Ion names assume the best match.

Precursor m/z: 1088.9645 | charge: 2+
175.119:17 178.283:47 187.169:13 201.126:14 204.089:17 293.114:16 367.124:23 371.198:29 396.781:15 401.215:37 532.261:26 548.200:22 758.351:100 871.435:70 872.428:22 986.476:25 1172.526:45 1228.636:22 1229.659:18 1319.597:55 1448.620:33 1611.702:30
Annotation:
- 175.119: y1
- 293.114: int YE
- 401.215: y3
- 532.261: y4
- 548.200: b5-18
- 758.351: y6
- 871.435: y7
- 1172.526: y10
- 1319.597: y11
- 1611.702: y13
Putative IDs:
- EDGTYYEFGEDIPEMPER (confidence 99%)
Elemental formula: C95H133N21O36S; Theoretical neutral mass: 2175.8943 Da; Share of listed intensity explained: 60%; Bond coverage: 8 of 17; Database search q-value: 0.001; Observed mass: 2175.914 Da; Order not shown by the fragments: E1-Y5, Y6-E7, G9-D11, P13-E14, P16-E17

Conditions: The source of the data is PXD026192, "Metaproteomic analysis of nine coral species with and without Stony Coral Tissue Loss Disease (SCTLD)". Proteins were cut into peptides with trypsin. Data were collected on Orbitrap Fusion Lumos.